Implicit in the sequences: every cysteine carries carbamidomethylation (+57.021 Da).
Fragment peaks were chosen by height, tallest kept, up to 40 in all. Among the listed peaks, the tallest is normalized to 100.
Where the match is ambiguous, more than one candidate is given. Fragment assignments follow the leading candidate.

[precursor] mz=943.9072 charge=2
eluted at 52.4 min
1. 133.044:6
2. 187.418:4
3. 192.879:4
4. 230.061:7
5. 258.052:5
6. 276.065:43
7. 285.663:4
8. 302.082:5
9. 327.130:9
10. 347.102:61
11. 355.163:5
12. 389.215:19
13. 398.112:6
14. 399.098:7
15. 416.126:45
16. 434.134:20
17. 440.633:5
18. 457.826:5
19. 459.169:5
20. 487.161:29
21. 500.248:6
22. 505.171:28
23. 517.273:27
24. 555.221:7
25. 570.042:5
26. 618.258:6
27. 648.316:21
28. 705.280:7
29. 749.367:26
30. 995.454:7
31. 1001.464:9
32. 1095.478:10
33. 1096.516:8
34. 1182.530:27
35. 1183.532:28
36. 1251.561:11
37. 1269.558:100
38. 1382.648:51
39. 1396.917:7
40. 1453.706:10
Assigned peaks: y3 at 389.215, y4 at 517.273, y5 at 648.316, y6 at 749.367, y9 at 1095.478, y10 at 1182.530, y11 at 1269.558, y12 at 1382.648, b2 at 276.065, b3 at 347.102, b4 at 434.134, b5 at 505.171, b6 at 618.258, b7 at 705.280, y4-17 at 500.248, y11-18 at 1251.561, b2-18 at 258.052, b4-18 at 416.126, b5-18 at 487.161, a1 at 133.044, y10 iso1 at 1183.532
Call: CDASAISSTNMTMQNQK (prob. 99%)
Mods: only the fixed ones; Monoisotopic mass: 1885.7968 Da; Explained intensity: 83%; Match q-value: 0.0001; Neutral mass: 1885.800 Da; Order not fixed by the main ion series: C1-D2, T9-M11, N15-K17

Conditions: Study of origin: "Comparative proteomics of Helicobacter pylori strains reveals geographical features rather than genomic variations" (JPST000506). Proteolysis was carried out with trypsin.